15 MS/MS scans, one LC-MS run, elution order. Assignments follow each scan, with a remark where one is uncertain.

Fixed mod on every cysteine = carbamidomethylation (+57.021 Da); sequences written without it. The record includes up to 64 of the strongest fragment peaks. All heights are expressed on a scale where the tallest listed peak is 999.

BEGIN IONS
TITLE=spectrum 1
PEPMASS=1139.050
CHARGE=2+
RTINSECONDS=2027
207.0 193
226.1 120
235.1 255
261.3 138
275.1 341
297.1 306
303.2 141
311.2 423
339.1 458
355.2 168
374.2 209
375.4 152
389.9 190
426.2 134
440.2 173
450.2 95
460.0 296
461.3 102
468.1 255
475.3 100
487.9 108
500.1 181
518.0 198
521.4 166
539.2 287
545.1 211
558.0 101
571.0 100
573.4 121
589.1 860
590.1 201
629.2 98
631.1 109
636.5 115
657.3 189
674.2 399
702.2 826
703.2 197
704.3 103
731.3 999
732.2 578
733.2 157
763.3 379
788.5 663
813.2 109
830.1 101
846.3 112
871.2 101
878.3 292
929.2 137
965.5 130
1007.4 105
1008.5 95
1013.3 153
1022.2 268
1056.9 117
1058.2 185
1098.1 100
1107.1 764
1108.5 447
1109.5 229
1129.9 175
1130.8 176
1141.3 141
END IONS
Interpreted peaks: 275.1: y2+, 374.2: y3+, 475.3: y4+, 589.1: y5+, 763.3: y7+, 878.3: y8+, 1007.4: y9+, 1108.5: y10+, 788.5: y15++, 965.5: y19++, 235.1: b2+, 702.2: b7+, 207.0: a2+, 545.1: a6+, 674.2: a7+, 1129.9: precursor-H2O++, 590.1: y5+ isotope, 703.2: b7+ isotope, 1109.5: y10+ isotope
Top hit: YALD[Dehydrated]GAEPAEGITEDSSNTVKK
Reliability: toss-up, 60%
Also possible: YALDGAE[Dehydrated]PAEGITEDSSNTVKK (long shot, 25%)
The fragments leave the site open.

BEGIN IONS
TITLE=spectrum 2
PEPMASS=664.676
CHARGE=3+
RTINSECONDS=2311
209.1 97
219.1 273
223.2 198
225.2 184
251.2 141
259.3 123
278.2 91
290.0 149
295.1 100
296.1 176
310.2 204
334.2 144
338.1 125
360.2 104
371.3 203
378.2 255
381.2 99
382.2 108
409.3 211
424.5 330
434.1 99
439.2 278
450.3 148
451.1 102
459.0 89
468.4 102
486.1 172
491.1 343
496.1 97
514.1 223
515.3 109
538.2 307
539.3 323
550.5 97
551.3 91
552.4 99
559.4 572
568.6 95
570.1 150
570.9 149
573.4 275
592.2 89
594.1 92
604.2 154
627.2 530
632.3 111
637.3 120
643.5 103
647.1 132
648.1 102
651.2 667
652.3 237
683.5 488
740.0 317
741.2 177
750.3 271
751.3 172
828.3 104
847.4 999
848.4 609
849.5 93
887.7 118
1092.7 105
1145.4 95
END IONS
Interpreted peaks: 439.2: y3+, 538.2: y4+, 651.2: y5+, 750.3: y6+, 847.4: y7+, 424.5: y7++, 683.5: y12++, 740.0: y13++, 539.3: y14+++, 592.2: y16+++, 219.1: b2+, 290.0: b3+, 514.1: b5+, 627.2: b6+, 1145.4: b11+, 573.4: b11++, 652.3: y5+ isotope, 751.3: y6+ isotope, 848.4: y7+ isotope
Top hit: SMASHILND[Dehydrated]GHPVLVYTR
Reliability: very likely, 85%

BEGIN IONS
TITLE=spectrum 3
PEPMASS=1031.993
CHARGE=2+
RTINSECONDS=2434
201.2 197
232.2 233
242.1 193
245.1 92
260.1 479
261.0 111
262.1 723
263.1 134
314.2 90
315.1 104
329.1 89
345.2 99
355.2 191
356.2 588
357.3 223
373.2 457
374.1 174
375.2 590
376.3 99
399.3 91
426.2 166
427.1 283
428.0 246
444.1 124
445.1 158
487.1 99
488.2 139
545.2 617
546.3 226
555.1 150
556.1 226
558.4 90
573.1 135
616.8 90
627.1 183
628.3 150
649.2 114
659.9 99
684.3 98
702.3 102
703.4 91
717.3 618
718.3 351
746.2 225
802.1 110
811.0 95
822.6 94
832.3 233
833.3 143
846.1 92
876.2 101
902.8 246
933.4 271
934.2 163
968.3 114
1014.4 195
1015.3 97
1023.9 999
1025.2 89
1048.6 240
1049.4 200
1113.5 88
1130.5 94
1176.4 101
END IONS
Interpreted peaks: 262.1: y2+, 375.2: y3+, 488.2: y4+, 545.2: y5+, 717.3: y7+, 832.3: y8+, 933.4: y9+, 1176.4: y11+, 260.1: b2+, 373.2: b3+, 444.1: b4+, 573.1: b5+, 1130.5: b10+, 245.1: y2-NH3+, 242.1: b2-H2O+, 355.2: b3-H2O+, 356.2: b3-NH3+, 426.2: b4-H2O+, 427.1: b4-NH3+, 555.1: b5-H2O+, 556.1: b5-NH3+, 684.3: b7-NH3+, 1113.5: b10-NH3+, 345.2: a3+, 1023.9: precursor-NH3++, 376.3: y3+ isotope, 546.3: y5+ isotope, 718.3: y7+ isotope, 833.3: y8+ isotope, 934.2: y9+ isotope
Top hit: QMLAEAGWKDTN[Deamidated]GDGILDK
Reliability: very likely, 95%

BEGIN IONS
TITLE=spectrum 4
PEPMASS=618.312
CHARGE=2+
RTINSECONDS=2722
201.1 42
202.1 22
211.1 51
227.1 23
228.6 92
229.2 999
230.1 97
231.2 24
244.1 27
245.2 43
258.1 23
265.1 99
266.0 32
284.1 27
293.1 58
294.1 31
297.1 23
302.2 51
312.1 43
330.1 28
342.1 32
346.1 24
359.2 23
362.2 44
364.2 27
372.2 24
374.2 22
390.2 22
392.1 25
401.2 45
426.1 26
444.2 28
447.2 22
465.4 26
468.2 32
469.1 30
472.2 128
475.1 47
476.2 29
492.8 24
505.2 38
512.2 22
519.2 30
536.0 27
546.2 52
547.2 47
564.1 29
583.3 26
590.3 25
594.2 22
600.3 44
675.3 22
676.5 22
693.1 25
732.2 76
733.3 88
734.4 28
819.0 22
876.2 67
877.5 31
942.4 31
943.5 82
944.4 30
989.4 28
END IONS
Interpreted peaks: 229.2: y2+, 342.1: y3+, 201.1: b2+, 330.1: b3+, 401.2: b4+, 564.1: b5+, 211.1: y2-H2O+, 312.1: b3-H2O+, 546.2: b5-H2O+, 675.3: b6-H2O+, 732.2: b7-H2O+, 733.3: b7-NH3+, 989.4: b10-H2O+, 302.2: a3+, 734.4: b7-NH3+ isotope
Top hit: VTEAYEGGSLPL
Reliability: near certain, 99%

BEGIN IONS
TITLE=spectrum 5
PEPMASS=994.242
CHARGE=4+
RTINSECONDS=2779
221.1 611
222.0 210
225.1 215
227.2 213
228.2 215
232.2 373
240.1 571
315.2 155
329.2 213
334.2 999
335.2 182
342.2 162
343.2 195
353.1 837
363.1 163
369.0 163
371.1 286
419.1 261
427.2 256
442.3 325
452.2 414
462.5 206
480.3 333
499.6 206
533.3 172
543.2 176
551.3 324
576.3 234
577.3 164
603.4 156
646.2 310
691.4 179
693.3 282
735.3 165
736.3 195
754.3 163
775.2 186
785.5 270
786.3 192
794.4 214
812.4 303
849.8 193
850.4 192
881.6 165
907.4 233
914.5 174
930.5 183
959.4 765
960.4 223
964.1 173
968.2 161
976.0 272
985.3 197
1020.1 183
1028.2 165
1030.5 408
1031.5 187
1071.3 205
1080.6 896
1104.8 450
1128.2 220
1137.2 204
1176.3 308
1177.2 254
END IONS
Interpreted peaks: 232.2: y2+, 363.1: y3+, 533.3: y5+, 646.2: y6+, 959.4: y9+, 480.3: y9++, 1030.5: y10+, 693.3: y13++, 785.5: y15++, 1020.1: y19++, 1104.8: y31+++, 1176.3: y33+++, 221.1: b2+, 334.2: b3+, 968.2: b18++, 960.4: y9+ isotope, 1031.5: y10+ isotope
Top hit: YGIINTSGSQGHVYEVNDLVEKPSPEEAPSEIAVMGR isolated at M+1
Reliability: very likely, 85%

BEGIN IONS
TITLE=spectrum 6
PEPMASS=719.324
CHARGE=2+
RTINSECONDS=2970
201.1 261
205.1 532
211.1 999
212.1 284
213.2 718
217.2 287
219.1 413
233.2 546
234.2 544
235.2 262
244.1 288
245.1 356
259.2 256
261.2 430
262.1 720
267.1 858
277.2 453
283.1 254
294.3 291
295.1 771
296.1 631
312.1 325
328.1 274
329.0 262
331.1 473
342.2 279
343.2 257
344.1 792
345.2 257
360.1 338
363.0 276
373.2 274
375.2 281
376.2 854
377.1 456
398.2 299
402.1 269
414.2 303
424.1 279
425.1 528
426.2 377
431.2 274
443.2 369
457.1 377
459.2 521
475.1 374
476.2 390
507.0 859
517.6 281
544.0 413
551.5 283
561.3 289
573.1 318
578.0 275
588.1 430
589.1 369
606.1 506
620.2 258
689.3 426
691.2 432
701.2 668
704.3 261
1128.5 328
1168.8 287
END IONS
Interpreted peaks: 205.1: y2+, 375.2: y4+, 262.1: b2+, 704.3: b6+, 244.1: b2-H2O+, 245.1: b2-NH3+, 360.1: b3-NH3+, 561.3: a5+, 476.2: y5+ or b4+
Top hit: NFDVLDEETGLAD
Reliability: toss-up, 45%

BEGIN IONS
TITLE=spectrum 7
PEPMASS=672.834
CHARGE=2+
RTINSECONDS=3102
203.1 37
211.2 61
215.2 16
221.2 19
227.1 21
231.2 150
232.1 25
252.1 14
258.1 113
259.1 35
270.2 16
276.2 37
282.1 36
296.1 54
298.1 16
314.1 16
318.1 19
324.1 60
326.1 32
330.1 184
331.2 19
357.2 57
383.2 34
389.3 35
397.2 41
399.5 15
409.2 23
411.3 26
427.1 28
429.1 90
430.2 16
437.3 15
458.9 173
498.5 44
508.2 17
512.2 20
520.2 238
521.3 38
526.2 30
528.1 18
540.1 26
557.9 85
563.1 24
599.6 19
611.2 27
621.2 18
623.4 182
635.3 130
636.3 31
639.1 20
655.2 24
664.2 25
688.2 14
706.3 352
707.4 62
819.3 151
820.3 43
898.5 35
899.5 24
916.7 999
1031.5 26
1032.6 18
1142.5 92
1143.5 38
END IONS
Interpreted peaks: 276.2: y2+, 389.3: y3+, 520.2: y4+, 635.3: y5+, 706.3: y6+, 819.3: y7+, 916.7: y8+, 458.9: y8++, 1031.5: y9+, 557.9: y10++, 623.4: y11++, 231.2: b2+, 429.1: b4+, 526.2: b5+, 639.1: b6+, 258.1: y2-H2O+, 898.5: y8-H2O+, 296.1: b3-H2O+, 411.3: b4-H2O+, 203.1: a2+, 1142.5: a11+, 430.2: b4+ isotope, 521.3: y4+ isotope, 636.3: y5+ isotope, 707.4: y6+ isotope, 820.3: y7+ isotope, 1032.6: y9+ isotope
Top hit: VMT[Dehydrated]DPIADMLTR
Reliability: very likely, 90%

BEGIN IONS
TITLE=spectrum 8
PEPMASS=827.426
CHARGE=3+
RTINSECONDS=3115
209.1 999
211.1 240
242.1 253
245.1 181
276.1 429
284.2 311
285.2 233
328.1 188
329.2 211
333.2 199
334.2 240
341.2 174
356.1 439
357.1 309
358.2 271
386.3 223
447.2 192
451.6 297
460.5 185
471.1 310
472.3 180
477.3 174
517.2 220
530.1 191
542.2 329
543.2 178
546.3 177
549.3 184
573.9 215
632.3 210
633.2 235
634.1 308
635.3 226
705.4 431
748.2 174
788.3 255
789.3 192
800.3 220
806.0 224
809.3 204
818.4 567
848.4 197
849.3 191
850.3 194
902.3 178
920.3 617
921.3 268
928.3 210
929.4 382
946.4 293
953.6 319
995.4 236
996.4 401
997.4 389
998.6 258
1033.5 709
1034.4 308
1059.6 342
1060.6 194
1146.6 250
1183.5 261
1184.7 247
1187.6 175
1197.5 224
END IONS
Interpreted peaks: 333.2: y2+, 632.3: y4+, 818.4: y6+, 946.4: y7+, 1059.6: y8+, 1187.6: y9+, 209.1: b2+, 356.1: b3+, 471.1: b4+, 542.2: b5+, 920.3: b8+, 1033.5: b9+, 517.2: b9++, 1146.6: b10+, 573.9: b10++, 929.4: y7-NH3+, 788.3: b7-H2O+, 902.3: b8-H2O+, 328.1: a3+, 921.3: b8+ isotope, 1034.4: b9+ isotope, 1060.6: y8+ isotope
Top hit: AHFDAYTNLIFQIQGEK[Butyryl]TWK
Reliability: very likely, 90%

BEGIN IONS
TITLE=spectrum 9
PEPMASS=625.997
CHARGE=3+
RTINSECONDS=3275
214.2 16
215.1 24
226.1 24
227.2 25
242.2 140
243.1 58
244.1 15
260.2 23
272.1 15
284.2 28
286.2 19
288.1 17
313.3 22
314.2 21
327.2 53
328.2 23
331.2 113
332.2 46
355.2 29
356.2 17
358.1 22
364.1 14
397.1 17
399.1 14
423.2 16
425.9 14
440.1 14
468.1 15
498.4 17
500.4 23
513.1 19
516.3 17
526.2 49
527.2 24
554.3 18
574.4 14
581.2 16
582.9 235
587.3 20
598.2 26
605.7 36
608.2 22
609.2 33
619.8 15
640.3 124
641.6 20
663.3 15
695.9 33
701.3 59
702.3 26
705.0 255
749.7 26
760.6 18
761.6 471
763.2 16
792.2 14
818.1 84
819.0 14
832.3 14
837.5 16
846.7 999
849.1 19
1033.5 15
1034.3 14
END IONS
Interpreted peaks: none
Top hit: no peptide assigned

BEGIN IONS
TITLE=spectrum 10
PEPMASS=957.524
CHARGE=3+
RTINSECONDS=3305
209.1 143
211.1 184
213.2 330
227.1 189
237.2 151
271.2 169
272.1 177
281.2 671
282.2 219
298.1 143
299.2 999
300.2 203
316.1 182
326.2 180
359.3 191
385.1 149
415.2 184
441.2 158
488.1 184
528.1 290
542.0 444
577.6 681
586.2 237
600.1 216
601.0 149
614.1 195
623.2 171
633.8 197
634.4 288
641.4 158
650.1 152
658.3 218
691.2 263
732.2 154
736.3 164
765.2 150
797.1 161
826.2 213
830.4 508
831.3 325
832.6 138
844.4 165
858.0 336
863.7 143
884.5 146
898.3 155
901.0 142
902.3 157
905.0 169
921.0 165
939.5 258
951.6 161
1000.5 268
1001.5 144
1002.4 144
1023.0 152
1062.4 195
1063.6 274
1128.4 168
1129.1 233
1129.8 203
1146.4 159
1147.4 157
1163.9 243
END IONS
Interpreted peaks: 359.3: y3+, 488.1: y4+, 658.3: y6+, 902.3: y8+, 1128.4: y20++, 858.0: y23+++, 299.2: b3+, 614.1: b6+, 826.2: b8+, 1062.4: b10+, 863.7: b16++, 281.2: b3-H2O+, 271.2: a3+
Top hit: KAVPSMPDVHHVSLDLLKDEVAELVK isolated at M+1
Reliability: likely, 80%

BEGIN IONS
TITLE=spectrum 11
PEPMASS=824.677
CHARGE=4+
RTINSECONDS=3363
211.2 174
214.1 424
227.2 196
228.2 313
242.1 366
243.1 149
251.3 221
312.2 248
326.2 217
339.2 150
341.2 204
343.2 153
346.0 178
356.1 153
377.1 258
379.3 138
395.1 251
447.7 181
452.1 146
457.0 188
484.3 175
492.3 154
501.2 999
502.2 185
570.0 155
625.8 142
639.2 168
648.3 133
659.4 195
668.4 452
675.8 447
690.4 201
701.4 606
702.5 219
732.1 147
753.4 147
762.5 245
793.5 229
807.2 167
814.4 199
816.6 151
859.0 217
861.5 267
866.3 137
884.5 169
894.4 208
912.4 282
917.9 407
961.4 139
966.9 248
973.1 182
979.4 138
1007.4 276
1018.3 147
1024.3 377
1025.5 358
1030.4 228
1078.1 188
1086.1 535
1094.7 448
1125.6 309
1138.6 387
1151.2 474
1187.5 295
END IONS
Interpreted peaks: none
Top hit: unassigned

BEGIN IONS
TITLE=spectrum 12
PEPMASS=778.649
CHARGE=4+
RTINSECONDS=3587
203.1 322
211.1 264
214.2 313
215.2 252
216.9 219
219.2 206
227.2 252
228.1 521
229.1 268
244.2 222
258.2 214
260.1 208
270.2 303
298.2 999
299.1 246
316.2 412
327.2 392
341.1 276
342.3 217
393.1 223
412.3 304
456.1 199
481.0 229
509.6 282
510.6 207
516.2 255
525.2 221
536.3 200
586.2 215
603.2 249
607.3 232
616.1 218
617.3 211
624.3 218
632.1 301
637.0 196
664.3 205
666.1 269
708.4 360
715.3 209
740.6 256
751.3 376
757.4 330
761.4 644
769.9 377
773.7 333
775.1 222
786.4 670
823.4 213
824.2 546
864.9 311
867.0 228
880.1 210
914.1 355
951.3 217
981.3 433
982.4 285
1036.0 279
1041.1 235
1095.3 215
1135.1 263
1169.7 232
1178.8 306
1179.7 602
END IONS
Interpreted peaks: 981.3: y9+, 1135.1: y21++, 757.4: y21+++, 1178.8: y22++, 786.4: y22+++, 203.1: b2+, 316.2: b3+, 260.1: y2-H2O+, 298.2: b3-H2O+, 982.4: y9+ isotope
Top hit: TTLLNVLSSIDQVSHGTIHINGNDMTAMK isolated at M+1
Reliability: likely, 70%
Also possible: TTLLNVLSSIDQVSHGTIHIN[Deamidated]GNDMTAMK (long shot, 15%)
The 1 Da shift has two readings: isotope or deamidation.

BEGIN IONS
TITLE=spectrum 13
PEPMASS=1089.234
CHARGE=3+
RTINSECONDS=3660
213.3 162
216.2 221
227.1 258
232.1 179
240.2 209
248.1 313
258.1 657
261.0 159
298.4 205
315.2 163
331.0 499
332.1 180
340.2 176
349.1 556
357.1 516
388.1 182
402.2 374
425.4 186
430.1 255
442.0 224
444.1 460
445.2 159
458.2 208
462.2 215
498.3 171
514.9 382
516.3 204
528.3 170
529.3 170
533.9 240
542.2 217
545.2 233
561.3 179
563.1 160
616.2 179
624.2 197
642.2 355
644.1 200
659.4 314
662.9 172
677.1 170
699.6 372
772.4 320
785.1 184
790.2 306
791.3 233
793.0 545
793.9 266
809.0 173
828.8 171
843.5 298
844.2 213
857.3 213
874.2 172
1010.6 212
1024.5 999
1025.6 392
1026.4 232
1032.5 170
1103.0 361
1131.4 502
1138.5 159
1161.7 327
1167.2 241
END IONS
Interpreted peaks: 232.1: y2+, 402.2: y4+, 258.1: y5++, 699.6: y7+, 1024.5: y10+, 1161.7: y11+, 793.0: y15++, 529.3: y15+++, 843.5: y16++, 1103.0: y20++, 1131.4: y21++, 248.1: b2+, 349.1: b3+, 462.2: b4+, 563.1: b5+, 677.1: b6+, 790.2: b7+, 498.3: y5-NH3+, 331.0: b3-H2O+, 444.1: b4-H2O+, 545.2: b5-H2O+, 445.2: b4-H2O+ isotope, 1025.6: y10+ isotope
Top hit: SCTITNIGSAGGQWFTPVINHPEVAILGIGR
Reliability: near certain, 99%

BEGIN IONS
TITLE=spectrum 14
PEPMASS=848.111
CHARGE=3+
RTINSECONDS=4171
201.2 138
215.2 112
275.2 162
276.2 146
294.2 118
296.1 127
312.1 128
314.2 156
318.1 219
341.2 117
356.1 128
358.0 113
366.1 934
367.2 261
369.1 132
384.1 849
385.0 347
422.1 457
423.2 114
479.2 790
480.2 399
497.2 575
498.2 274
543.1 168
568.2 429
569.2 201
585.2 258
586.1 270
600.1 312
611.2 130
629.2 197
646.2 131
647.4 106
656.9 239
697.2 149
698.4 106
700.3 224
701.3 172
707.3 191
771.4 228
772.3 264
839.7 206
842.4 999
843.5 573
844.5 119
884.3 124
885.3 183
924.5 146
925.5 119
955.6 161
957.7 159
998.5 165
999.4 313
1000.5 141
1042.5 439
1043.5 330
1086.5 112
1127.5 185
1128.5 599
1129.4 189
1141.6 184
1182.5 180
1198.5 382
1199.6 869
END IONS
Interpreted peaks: 646.2: y5+, 842.4: y7+, 422.1: y7++, 955.6: y8+, 1042.5: y9+, 1141.6: y10+, 957.7: y17++, 318.1: b3+, 629.2: b6+, 497.2: y4-H2O+, 611.2: b6-H2O+, 656.9: b12-H2O++, 1043.5: y9+ isotope
Top hit: MADPTIVEEVMNAVSIPVMAK[Butyryl]AR
Reliability: long shot, 35%

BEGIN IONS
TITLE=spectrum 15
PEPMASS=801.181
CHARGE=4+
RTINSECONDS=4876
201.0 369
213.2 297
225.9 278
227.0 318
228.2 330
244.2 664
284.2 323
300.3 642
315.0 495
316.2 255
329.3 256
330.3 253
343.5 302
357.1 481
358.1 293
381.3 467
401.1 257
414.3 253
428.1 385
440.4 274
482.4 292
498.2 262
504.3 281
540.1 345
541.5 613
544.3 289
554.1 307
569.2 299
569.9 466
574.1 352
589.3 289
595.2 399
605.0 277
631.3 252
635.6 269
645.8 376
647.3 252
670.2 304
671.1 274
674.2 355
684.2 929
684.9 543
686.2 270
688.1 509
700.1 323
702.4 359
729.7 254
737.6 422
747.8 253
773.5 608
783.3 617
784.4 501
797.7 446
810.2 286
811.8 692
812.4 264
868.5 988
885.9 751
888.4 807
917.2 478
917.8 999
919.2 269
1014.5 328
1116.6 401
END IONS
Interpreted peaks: 244.2: y2+, 414.3: y4+, 674.2: y6+, 773.5: y7+, 888.4: y8+, 201.0: b2+, 300.3: b3+, 747.8: b13++, 811.8: b14++, 868.5: b15++, 917.8: b16++
Top hit: SLVFAHGFN[Deamidated]VHFHQIVPPADVDVFLVAPK
Reliability: likely, 70%
Also possible: SLVFAHGFNVHFHQ[Deamidated]IVPPADVDVFLVAPK (long shot, 20%)
The fragments leave the site open.

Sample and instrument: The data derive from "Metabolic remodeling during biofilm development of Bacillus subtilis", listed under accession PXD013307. organism=Bacillus subtilis subsp. subtilis NCIB 3610 = ATCC 6051 = DSM 10. Conditions of this sample: strain: NCIB 3610; material: pellicle biofilm cells; time: 32 h. Digest: trypsin. MS/MS fragmentation: HCD. Fragment masses are of low resolution, good to about 0.5 m/z.